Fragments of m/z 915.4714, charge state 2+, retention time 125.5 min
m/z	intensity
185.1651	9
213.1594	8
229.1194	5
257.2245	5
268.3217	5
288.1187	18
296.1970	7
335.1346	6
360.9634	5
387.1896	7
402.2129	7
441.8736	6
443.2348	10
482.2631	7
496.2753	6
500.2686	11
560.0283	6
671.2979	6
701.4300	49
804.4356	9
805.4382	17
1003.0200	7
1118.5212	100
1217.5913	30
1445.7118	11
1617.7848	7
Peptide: LVTADIVPTENSGNPFR, probable, 90%
Theoretical neutral mass: 1828.9319 Da | Precursor mass error: -2.0 ppm | Explained intensity: 62% | Bonds covered: 5 of 16 | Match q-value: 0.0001 | Source protein: Methyltransferase, putative (CT0383, Q8KFE4) | Protein's organism: Chlorobaculum tepidum | Neutral mass: 1828.928 Da | Order taken from the database: L1-V2, T3-A4, P8-R17
Matched peaks: a2+ (185.1651); b2+ (213.1594); internal-DI (229.1194); internal-TAD (288.1187); b3-H2O+ (296.1970); internal-VTAD (387.1896); y3-NH3+ (402.2129); b5-H2O+ (482.2631); b5+ (500.2686); y10+ (1118.5212); y11+ (1217.5913); y13+ (1445.7118); y15+ (1617.7848)

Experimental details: Origin (species): Chlorobaculum tepidum TLS. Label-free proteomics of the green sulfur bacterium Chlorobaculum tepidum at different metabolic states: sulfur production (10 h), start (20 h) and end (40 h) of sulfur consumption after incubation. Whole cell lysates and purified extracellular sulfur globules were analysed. Experimental condition: material: whole cell lysate; time: 40 hours post incubation. Enzymatic digestion was performed using trypsin. Method used for fragmentation: HCD.